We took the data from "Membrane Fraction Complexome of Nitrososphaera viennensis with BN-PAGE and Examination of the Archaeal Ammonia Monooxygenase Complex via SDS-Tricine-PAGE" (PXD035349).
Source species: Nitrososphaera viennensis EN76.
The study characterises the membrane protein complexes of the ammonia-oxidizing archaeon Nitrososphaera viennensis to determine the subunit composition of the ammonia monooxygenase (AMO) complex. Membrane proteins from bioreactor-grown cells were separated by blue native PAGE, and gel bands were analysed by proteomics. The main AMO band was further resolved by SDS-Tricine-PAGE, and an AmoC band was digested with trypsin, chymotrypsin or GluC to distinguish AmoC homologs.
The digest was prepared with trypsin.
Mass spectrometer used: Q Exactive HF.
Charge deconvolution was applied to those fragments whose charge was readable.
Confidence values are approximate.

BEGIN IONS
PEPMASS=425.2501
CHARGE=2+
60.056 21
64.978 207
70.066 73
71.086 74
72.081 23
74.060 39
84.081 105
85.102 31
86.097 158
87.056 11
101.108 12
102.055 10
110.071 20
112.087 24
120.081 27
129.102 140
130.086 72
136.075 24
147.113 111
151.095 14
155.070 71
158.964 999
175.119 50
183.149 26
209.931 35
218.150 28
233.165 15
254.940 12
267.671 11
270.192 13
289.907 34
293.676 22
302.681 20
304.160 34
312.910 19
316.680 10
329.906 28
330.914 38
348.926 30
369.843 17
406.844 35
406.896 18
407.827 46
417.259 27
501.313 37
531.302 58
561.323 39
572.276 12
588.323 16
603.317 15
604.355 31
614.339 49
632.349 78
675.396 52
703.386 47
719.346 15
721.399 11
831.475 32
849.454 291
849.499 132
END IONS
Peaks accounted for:
147.113: y(1) +K
218.150: y(2) +A
270.192: b(2) +RI
417.259: b(3) +F
531.302: b(4) +N
632.349: b(5) +T
316.680: b(5)^2
703.386: b(6) +A
129.102: y(1)-H2O
130.086: y(1)-NH3
614.339: b(5)-H2O
604.355: a(5)
675.396: a(6)
74.060: Imm-T
84.081: Imm-K-NH3
86.097: Imm-L/I
87.056: Imm-N
101.108: Imm-K
112.087: Imm-R-NH3
120.081: Imm-F
Proposed sequence: RIFNTAK
How sure: 95%
Other possibilities: none
Modifications: none; Calculated monoisotopic mass: 848.4868 Da; Mass error: -1.4 ppm; Bond coverage: 5 of 6; Protein: Glucose/ribitol dehydrogenase family protein (sdr-1, A0A060HH82); Residues: 427-433; Measured neutral mass: 848.486 Da